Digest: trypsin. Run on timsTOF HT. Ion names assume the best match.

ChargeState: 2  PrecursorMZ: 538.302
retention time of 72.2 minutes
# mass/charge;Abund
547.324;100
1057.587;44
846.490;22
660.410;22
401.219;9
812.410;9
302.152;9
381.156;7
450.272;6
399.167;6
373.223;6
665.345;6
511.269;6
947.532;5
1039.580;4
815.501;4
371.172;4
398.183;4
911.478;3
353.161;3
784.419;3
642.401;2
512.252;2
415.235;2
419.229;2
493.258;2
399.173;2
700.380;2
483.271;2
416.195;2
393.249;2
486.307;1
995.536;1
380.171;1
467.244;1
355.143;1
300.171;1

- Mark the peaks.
  - y3+ +FVK, 393.249
- y4+ +G, 450.272
- y5+ +P, 547.324
- y6+ +L, 660.410
- y7+ +W, 846.490
- y8+ +T, 947.532
- b3+ +QTW, 416.195
- y7-NH3++, 415.235
- b3-H2O+, 398.183
- b3-NH3+, 399.167
- b4-H2O+, 511.269
- b4-NH3+, 512.252
- b6-H2O+, 665.345
- b7-H2O+, 812.410
- b8-H2O+, 911.478
- WL internal, 300.171
- PGF internal, 302.152
- TWL internal, 401.219

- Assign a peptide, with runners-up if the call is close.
  QTWLPGFVK
Assignment confidence: high, 99%